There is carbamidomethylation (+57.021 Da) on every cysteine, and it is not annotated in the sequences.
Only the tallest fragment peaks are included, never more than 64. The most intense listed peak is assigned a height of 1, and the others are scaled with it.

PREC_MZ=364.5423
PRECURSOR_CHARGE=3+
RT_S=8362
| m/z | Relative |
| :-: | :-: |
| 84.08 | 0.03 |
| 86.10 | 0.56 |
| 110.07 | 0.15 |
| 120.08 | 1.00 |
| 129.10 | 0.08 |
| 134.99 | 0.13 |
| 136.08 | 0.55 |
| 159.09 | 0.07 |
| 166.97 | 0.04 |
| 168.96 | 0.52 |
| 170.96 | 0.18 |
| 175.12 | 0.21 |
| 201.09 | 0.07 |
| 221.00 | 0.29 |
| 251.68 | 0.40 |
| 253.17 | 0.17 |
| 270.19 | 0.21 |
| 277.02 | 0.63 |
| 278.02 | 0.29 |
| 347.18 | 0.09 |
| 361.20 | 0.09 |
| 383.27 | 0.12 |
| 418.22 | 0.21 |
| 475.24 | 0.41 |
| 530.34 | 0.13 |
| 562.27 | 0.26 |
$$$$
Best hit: LRLFSGGWR
Confidence: confident, 99%
Chemical formula: C51H78N16O11 | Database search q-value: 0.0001 | Protein: Ribonuclease R (rnr, Q88DE6) | Order not fixed by the main ion series: L1-R2
Peak annotations: {"imm L/I": 86.10, "imm F": 120.08, "imm W": 159.09, "y1": 175.12, "b2-NH3": 253.17, "b2": 270.19, "y2": 361.20, "b3": 383.27, "y3": 418.22, "y4": 475.24, "b4": 530.34, "y5": 562.27}

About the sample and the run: The origin of the sample is Pseudomonas putida KT2440. Recorded for this sample: strain: PaW85 (KT2440 isogenic); material: whole cells; genotype: truA deletion; medium: M9 glucose + casamino acids; time: mid-log phase. Proteolysis: trypsin. MS used: LTQ Orbitrap XL.